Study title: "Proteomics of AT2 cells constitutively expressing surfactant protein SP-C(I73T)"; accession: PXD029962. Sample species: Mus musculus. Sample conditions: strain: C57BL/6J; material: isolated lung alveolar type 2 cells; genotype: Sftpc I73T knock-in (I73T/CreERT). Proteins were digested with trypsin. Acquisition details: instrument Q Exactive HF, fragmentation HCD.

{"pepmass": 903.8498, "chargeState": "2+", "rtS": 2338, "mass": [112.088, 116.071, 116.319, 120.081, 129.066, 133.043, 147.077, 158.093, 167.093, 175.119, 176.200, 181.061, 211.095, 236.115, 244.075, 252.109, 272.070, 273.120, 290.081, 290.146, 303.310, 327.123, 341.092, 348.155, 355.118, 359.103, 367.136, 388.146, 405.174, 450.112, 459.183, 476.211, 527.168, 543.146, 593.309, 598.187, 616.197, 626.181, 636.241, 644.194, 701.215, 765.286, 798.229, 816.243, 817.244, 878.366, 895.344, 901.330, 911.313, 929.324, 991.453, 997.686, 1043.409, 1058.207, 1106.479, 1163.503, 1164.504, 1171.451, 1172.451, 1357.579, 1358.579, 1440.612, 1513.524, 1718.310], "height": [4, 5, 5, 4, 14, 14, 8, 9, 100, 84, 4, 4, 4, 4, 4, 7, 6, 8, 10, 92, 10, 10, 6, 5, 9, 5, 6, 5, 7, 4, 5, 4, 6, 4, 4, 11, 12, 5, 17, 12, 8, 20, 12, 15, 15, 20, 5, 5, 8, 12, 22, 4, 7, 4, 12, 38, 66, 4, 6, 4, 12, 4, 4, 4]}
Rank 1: EC(+57.02)C(+57.02)H(+57.02)GDLLEC(+57.02)ADDR (very likely, 90%)
Mods: carbamidomethylation on C2, carbamidomethylation on C3, carbamidomethylation on H4 and carbamidomethylation on C10
Theoretical neutral mass: 1805.6767 Da
Precursor error: +4.6 ppm
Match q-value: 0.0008
Peak assignments:
imm R-NH3: 112.088
imm C(cam): 133.043
y1-NH3: 158.093
y1: 175.119
internal-H(+57.02)G: 252.109
b2-H2O: 272.070
y2-NH3: 273.120
b2: 290.081
y2: 290.146
internal-C(+57.02)H(+57.02)-CO: 327.123
internal-C(+57.02)H(+57.02): 355.118
internal-H(+57.02)GD: 367.136
y3-NH3: 388.146
y3: 405.174
b3: 450.112
y4-NH3: 459.183
y4: 476.211
internal-C(+57.02)H(+57.02)GD: 527.168
a4: 616.197
b4-H2O: 626.181
y5: 636.241
b4: 644.194
b5: 701.215
y6: 765.286
b6-H2O: 798.229
b6: 816.243
b6 isotope: 817.244
y7: 878.366
a7: 901.330
b7-H2O: 911.313
b7: 929.324
y8: 991.453
y9: 1106.479
y10: 1163.503
b9: 1171.451
y11: 1357.579